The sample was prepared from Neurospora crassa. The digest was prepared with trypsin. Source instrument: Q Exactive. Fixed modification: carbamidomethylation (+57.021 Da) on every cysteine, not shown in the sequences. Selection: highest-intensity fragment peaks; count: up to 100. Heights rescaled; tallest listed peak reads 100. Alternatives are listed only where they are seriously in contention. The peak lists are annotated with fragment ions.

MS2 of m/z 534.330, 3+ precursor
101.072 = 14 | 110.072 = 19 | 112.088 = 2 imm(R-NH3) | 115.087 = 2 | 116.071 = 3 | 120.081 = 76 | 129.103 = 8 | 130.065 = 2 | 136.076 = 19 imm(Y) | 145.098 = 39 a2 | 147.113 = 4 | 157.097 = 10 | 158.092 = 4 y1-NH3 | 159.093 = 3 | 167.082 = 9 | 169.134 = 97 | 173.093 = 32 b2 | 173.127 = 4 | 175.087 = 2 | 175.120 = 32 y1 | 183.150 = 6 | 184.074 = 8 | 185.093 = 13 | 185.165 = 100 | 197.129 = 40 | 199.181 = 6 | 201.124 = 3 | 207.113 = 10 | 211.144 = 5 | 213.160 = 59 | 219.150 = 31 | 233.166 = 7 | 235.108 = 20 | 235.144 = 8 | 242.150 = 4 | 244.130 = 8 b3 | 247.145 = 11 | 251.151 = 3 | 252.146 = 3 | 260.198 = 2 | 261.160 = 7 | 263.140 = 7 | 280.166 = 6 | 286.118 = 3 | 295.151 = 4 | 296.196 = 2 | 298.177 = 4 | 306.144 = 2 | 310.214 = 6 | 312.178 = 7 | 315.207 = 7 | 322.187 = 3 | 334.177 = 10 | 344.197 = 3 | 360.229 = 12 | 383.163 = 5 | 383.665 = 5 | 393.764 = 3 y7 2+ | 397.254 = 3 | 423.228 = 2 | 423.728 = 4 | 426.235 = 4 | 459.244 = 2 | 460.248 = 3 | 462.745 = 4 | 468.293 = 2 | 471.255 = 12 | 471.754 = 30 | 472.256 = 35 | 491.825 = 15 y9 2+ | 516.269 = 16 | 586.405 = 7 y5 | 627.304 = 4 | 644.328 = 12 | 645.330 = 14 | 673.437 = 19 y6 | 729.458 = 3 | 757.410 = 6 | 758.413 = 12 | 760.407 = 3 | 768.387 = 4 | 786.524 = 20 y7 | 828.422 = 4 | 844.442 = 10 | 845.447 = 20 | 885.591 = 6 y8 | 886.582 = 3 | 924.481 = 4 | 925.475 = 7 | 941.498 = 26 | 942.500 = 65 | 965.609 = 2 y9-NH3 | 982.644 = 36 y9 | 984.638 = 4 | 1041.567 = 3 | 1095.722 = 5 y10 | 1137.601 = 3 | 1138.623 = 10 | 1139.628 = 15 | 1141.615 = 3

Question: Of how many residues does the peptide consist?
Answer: The peptide has 15 residues.

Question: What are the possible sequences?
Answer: TAAYVLPVLSGILKR
Estimated confidence: 99%

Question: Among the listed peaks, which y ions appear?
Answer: y1, y5, y6, y7, y8, y9 and y10.